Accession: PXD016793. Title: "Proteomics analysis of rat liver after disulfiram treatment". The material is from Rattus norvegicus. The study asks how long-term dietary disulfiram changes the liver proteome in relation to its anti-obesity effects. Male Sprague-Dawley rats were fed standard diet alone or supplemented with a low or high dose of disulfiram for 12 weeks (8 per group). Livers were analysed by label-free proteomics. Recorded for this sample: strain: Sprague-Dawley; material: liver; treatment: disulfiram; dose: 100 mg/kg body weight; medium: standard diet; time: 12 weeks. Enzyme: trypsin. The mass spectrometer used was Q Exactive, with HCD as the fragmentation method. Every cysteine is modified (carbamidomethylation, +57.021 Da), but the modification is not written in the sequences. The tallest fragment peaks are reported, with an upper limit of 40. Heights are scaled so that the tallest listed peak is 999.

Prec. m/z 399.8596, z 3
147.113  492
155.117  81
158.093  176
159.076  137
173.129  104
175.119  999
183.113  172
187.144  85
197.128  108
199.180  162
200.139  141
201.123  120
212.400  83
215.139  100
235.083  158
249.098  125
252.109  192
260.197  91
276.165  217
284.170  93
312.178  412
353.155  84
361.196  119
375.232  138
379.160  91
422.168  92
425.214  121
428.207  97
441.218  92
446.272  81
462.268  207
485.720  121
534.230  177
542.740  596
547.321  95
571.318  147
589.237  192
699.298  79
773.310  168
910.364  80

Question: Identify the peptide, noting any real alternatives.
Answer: LNDREEEHR
Estimated probability: 0.99

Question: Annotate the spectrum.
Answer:
y1-17	158.093
y1	175.119
a2	200.139
y2	312.178
y6^2	428.207
y3	441.218
y7^2	485.720
y8-17^2	534.230
y8^2	542.740
y5	699.298

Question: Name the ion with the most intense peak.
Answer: m/z 175.119 corresponds to y1, i.e. the last residue (R), charge 1+.